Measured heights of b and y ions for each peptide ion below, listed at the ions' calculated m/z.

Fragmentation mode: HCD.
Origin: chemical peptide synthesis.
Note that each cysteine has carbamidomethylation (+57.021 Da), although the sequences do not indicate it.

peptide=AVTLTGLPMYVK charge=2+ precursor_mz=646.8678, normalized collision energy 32
147.113|90 = y1
171.113|400 = b2
246.181|80 = y2
272.160|440 = b3
385.245|50 = b4
409.245|160 = y3
486.292|50 = b5
540.285|10 = y4
637.338|919 = y5
750.422|110 = y6
807.443|569 = y7
908.491|999 = y8
1021.575|230 = y9
1122.623|300 = y10

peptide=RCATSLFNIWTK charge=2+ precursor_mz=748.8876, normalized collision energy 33
147.113|343 = y1
248.160|780 = y2
418.708|125 = b7²⁺
434.240|687 = y3
475.729|219 = b8²⁺
489.224|31 = b4
532.271|187 = b9²⁺
547.324|94 = y4
576.256|62 = b5
625.311|156 = b10²⁺
661.367|125 = y5
675.835|125 = b11²⁺
689.340|500 = b6
808.435|94 = y6
836.408|343 = b7
950.451|999 = b8
1063.535|999 = b9
1249.615|406 = b10
1350.662|125 = b11

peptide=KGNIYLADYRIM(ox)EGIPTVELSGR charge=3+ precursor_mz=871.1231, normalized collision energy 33
175.119|190 = y1
186.124|95 = b2
232.140|32 = y2
300.167|190 = b3
319.172|48 = y3
413.251|254 = b4
429.738|143 = y8²⁺
432.257|254 = y4
561.299|111 = y5
576.314|174 = b5
597.817|48 = b10²⁺
660.367|111 = y6
689.398|95 = b6
760.435|48 = b7
761.415|111 = y7
787.422|63 = y14²⁺
792.398|32 = b13²⁺
820.909|48 = b14²⁺
858.468|761 = y8
868.954|999 = y15²⁺
875.462|301 = b8
877.451|127 = b15²⁺
926.467|95 = y16²⁺
961.986|238 = y17²⁺
971.552|32 = y9
1018.528|317 = y18²⁺
1028.573|174 = y10
1100.059|412 = y19²⁺
1156.601|79 = y20²⁺
1157.616|127 = y11
1213.623|48 = y21²⁺
1242.134|127 = y22²⁺

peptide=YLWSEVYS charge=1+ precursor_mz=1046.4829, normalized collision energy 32
269.113|340 = y2
277.155|999 = b2
368.182|40 = y3
463.234|609 = b3
497.224|30 = y4
550.266|500 = b4
584.256|10 = y5
679.309|430 = b5
770.336|20 = y6
778.377|290 = b6
941.440|50 = b7

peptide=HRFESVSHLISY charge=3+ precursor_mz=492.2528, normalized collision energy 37
147.587|30 = b2²⁺
182.081|549 = y1
221.121|10 = b3²⁺
269.113|420 = y2
285.643|30 = b4²⁺
294.167|60 = b2
329.159|80 = b5²⁺
378.693|80 = b6²⁺
422.209|330 = b7²⁺
490.738|569 = b8²⁺
547.281|90 = b9²⁺
570.278|70 = b4
657.310|100 = b5
756.379|300 = b6
843.411|999 = b7
980.470|160 = b8

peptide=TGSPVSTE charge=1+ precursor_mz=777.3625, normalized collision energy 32
148.060|90 = y1
159.076|50 = b2
246.108|200 = b3
249.108|60 = y2
336.140|220 = y3
343.161|210 = b4
435.209|30 = y4
442.230|490 = b5
529.262|110 = b6
532.261|999 = y5
619.293|100 = y6
630.309|30 = b7

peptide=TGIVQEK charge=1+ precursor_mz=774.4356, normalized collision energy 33
147.113|90 = y1
159.076|70 = b2
272.160|999 = b3
276.155|230 = y2
371.229|330 = b4
404.214|430 = y3
499.287|140 = b5
503.282|519 = y4
616.366|60 = y5
628.330|110 = b6
673.388|50 = y6

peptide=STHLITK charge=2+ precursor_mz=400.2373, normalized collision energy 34
147.113|779 = y1
189.087|130 = b2
248.160|779 = y2
306.197|689 = y5²⁺
326.146|999 = b3
356.721|210 = y6²⁺
361.245|360 = y3
439.230|669 = b4
474.329|450 = y4
552.314|130 = b5
611.388|360 = y5
653.362|20 = b6
712.435|20 = y6

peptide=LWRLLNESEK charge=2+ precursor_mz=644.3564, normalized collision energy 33
147.113|999 = y1
276.155|350 = y2
300.171|130 = b2
363.187|559 = y3
398.745|50 = b6²⁺
463.266|110 = b7²⁺
492.230|160 = y4
494.775|50 = y8²⁺
506.782|50 = b8²⁺
569.356|170 = b4
571.304|50 = b9²⁺
587.814|170 = y9²⁺
606.273|230 = y5
682.440|340 = b5
719.357|100 = y6
796.483|300 = b6
832.441|150 = y7
925.525|629 = b7
988.542|120 = y8
1012.557|420 = b8
1141.600|729 = b9
1174.621|50 = y9

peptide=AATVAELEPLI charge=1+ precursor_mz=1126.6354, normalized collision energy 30
244.129|290 = b3
245.186|200 = y2
342.239|999 = y3
343.198|539 = b4
414.235|400 = b5
471.281|190 = y4
543.277|809 = b6
656.361|340 = b7
785.404|220 = b8

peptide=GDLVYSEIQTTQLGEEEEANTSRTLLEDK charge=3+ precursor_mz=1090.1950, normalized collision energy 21
262.140|38 = y2
286.140|622 = b3
385.208|622 = b4
504.266|19 = y4
548.271|320 = b5
635.304|113 = b6
764.346|207 = b7
817.899|19 = y14²⁺
877.430|245 = b8
882.420|19 = y15²⁺
910.929|245 = y16²⁺
967.471|170 = y17²⁺
1005.489|75 = b9
1031.500|170 = y18²⁺
1082.024|320 = y19²⁺
1106.536|57 = b10
1132.548|434 = y20²⁺
1196.577|698 = y21²⁺
1253.119|547 = y22²⁺
1317.641|302 = y23²⁺
1361.157|792 = y24²⁺
1442.688|999 = y25²⁺
1448.727|38 = b13
1492.223|75 = y26²⁺

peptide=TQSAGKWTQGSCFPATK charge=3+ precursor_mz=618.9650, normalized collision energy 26
147.113|20 = y1
230.114|330 = b2
248.160|20 = y2
317.146|40 = b3
416.250|90 = y4
563.319|30 = y5
723.349|40 = y6
734.356|110 = y13²⁺
759.378|30 = b7
769.875|130 = y14²⁺
810.381|30 = y7
813.391|999 = y15²⁺
860.426|30 = b8
867.403|140 = y8
995.461|30 = y9
1096.509|50 = y10
1282.589|40 = y11

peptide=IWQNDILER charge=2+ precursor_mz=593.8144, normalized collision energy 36
175.119|240 = y1
300.171|190 = b2
304.162|90 = y2
417.246|190 = y3
428.229|10 = b3
530.330|390 = y4
645.357|150 = y5
759.400|579 = y6
887.458|999 = y7
1073.537|180 = y8